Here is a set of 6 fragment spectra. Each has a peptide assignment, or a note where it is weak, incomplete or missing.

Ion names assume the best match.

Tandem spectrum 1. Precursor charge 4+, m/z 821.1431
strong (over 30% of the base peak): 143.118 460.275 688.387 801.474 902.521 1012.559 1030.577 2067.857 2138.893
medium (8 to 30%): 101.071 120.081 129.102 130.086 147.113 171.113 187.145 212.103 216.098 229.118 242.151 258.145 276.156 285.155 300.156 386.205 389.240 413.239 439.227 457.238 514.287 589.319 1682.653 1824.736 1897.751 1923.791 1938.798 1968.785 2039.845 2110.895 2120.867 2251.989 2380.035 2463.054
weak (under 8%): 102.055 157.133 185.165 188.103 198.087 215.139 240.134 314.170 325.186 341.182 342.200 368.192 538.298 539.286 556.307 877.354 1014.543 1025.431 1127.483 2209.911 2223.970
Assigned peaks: {"y1": 147.113, "y2": 276.156, "y3": 389.240, "y4": 460.275, "y5": 589.319, "y6": 688.387, "y7": 801.474, "y8": 902.521, "y9": 1030.577, "b2": 171.113, "b3": 285.155, "b4": 386.205, "b5": 457.238, "b6": 556.307, "b20": 1938.798, "b21": 2067.857, "b22": 2138.893, "b23": 2251.989, "b24": 2380.035, "y1-H2O": 129.102, "y1-NH3": 130.086, "y2-H2O": 258.145, "y9-H2O": 1012.559, "b4-H2O": 368.192, "b5-H2O": 439.227, "b6-H2O": 538.298, "b6-NH3": 539.286, "b22-H2O": 2120.867, "b25-H2O": 2463.054, "a2": 143.118, "a22": 2110.895, "a23": 2223.970, "int(TI-CO)": 187.145, "int(NT-CO)": 188.103, "int(NT-H2O)": 198.087, "int(PN)": 212.103, "int(TI)": 215.139, "int(NT)": 216.098, "int(VE)": 229.118, "int(LQ)": 242.151, "int(VEA)": 300.156, "int(EAL)": 314.170, "int(PNL)": 325.186, "int(IVE)": 342.200, "int(IVEA)": 413.239, "imm Q": 101.071, "imm E": 102.055, "imm F": 120.081}
Peptide: GLNTAVGDEGGFAPNLGSNEEALQTIVEAIEK and a calcium ion in place of two protons (+37.947 Da), position not fixed by the fragments
Est. probability: 90%
Competing matches: nothing close
Source protein: Enolase (eno, P37869)

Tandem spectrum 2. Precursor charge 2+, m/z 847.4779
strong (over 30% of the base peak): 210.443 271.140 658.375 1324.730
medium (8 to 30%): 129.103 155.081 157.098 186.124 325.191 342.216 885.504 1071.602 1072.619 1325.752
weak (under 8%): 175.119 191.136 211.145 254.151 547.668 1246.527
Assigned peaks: {"y6": 658.375, "y8": 885.504, "y10": 1071.602, "y13": 1324.730, "b2": 157.098, "b3": 271.140, "a2": 129.103, "int(PG)": 155.081, "int(LP)": 211.145, "int(VPG)": 254.151}
Peptide: GVNVPGVSVNLPGITE[+14.0157]K
Est. probability: 35%
Competing matches: anything else, probability 65%

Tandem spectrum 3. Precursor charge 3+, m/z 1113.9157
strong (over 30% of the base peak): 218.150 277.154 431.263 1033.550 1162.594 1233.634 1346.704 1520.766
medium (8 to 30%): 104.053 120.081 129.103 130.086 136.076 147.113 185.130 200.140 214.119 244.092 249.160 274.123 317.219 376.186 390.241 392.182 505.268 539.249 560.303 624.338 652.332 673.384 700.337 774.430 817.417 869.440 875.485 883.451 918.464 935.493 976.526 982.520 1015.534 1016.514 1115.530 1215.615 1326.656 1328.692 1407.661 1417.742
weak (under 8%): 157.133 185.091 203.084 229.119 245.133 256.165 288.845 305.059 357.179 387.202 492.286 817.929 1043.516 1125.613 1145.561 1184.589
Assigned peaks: {"y1": 147.113, "y2": 218.150, "y3": 317.219, "y4": 431.263, "y5": 560.303, "y6": 673.384, "y7": 774.430, "y8": 875.485, "y9": 976.526, "y10": 1033.550, "y11": 1162.594, "y12": 1233.634, "y13": 1346.704, "y14": 1417.742, "b2": 277.154, "b3": 390.241, "b4": 505.268, "b5": 652.332, "b8": 935.493, "b13": 1407.661, "b14": 1520.766, "y1-H2O": 129.103, "y1-NH3": 130.086, "y2-H2O": 200.140, "y10-H2O": 1015.534, "y10-NH3": 1016.514, "y11-NH3": 1145.561, "y12-H2O": 1215.615, "y13-H2O": 1328.692, "a2": 249.160, "a5": 624.338, "int(AL-CO)": 157.133, "int(PS)": 185.091, "int(AL)": 185.130, "int(NV)": 214.119, "int(LD)": 229.119, "int(EN)": 244.092, "int(AAL)": 256.165, "int(ENL)": 357.179, "int(LDF)": 376.186, "int(YLD)": 392.182, "int(YLDF)": 539.249, "imm M": 104.053, "imm F": 120.081, "imm Y": 136.076}
Peptide: IYLDFPSVGATENLIM[+15.9949]AAALAEGTTTLENVAK
Est. probability: 90%
Competing matches: nothing close
Calculated monoisotopic mass: 3338.6956 Da; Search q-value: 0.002; Source protein: UDP-N-acetylglucosamine 1-carboxyvinyltransferase 1 (murAA, P70965)

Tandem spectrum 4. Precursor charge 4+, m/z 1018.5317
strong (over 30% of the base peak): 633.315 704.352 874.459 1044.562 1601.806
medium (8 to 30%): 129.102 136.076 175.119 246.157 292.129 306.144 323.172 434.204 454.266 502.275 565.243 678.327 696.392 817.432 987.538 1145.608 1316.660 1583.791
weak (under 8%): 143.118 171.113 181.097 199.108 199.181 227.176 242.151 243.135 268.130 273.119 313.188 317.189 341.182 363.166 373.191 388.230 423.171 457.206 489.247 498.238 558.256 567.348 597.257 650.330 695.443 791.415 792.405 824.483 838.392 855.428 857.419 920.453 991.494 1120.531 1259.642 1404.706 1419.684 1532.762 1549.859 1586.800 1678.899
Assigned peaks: {"y1": 175.119, "y2": 246.157, "y3": 317.189, "y4": 388.230, "y5": 502.275, "y6": 633.315, "y7": 704.352, "y8": 817.432, "y9": 874.459, "y10": 987.538, "y11": 1044.562, "y12": 1145.608, "y13": 1259.642, "y14": 1316.660, "y17": 1601.806, "b3": 306.144, "b4": 434.204, "b5": 565.243, "b6": 678.327, "b7": 791.415, "b8": 920.453, "b9": 991.494, "b10": 1120.531, "b14": 1532.762, "y9-NH3": 857.419, "y14-NH3 2+": 650.330, "y17-H2O": 1583.791, "y17-H2O 2+": 792.405, "int(GL-CO)": 143.118, "int(GL)": 171.113, "int(PT-H2O)": 181.097, "int(PT)": 199.108, "int(II-CO)": 199.181, "int(II)": 227.176, "int(GLA)": 242.151, "int(IE)": 243.135, "int(GNT)": 273.119, "int(YQ)": 292.129, "int(PGSV)": 341.182, "int(AYQ)": 363.166, "int(QMI)": 373.191, "int(YQM)": 423.171, "int(PGSVI)": 454.266, "int(PTSGN)": 457.206, "int(PTSGNT)": 558.256, "int(PGSVII)": 567.348, "imm Y": 136.076}
Peptide: AAYQMIIEAEQNGLLKPGSVIIEPTSGNTGIGLAMNAAAR via the M+1 peak
Est. probability: 70%
Competing matches: AAYQMIIEAEQN[+0.9840]GLLKPGSVIIEPTSGNTGIGLAMNAAAR, probability 30%
Either deamidation, or the instrument picked a heavier isotope.
Source protein: Probable cysteine synthase (ytkP, O34476)

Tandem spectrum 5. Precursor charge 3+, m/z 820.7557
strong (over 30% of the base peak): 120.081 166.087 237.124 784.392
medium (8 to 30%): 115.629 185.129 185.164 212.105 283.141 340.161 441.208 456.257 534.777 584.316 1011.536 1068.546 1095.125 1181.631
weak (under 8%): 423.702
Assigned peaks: {"y1": 166.087, "y2": 237.124, "b4": 456.257, "b5": 584.316, "b7": 784.392, "b10": 1068.546, "b10 2+": 534.777, "b11": 1181.631, "int(AI)": 185.129, "int(PN)": 212.105, "int(PNA)": 283.141, "int(GPNA)": 340.161, "imm F": 120.081}
Peptide: RAVEQAELNGLNDFLTGPNAIAF
Est. probability: 90%
Competing matches: nothing close
Calculated monoisotopic mass: 2459.2445 Da; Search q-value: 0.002; Source protein: Large ribosomal subunit protein uL10 (rplJ, P42923)

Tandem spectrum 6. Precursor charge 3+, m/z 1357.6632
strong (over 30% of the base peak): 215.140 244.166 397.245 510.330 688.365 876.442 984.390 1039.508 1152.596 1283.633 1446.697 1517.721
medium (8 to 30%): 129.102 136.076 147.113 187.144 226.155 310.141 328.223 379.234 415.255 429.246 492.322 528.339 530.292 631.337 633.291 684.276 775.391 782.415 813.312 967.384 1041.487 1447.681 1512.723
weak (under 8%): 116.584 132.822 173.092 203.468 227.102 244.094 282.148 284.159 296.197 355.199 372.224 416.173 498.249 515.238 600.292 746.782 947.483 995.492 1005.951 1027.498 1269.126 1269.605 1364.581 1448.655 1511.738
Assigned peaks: {"y1": 147.113, "y2": 244.166, "y3": 372.224, "y4": 429.246, "y5": 530.292, "y6": 631.337, "y7": 688.365, "y8": 775.391, "y9": 876.442, "y10": 1039.508, "y11": 1152.596, "y12": 1283.633, "y13": 1446.697, "y14": 1517.721, "b2": 215.140, "b3": 328.223, "b4": 415.255, "b5": 528.339, "b14": 1511.738, "y1-H2O": 129.102, "y2-H2O": 226.155, "y3-NH3": 355.199, "b4-H2O": 397.245, "b5-H2O": 510.330, "a2": 187.144, "int(TA)": 173.092, "int(EN)": 244.094, "imm Y": 136.076}
Peptide: TILSLPLDENDEGNP[+15.9949]ETAVTAENLAYMIYTSGTTGQPK via the M+1 peak
Est. probability: 65%
Competing matches: TILSLP[+15.9949]LDENDEGNPETAVTAENLAYMIYTSGTTGQPK via the M+1 peak, probability 35%
Same sequence; the site is what is uncertain.
Source protein: Surfactin synthase subunit 2 (srfAB, Q04747)

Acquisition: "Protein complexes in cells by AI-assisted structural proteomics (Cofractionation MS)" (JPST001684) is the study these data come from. Taxonomy: Bacillus subtilis subsp. subtilis str. 168. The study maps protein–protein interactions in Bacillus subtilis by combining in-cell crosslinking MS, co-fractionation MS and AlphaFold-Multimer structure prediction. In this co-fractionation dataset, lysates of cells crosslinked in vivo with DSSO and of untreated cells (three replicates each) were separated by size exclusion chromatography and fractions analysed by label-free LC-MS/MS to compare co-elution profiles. Protease: trypsin. The instrument used was Q Exactive.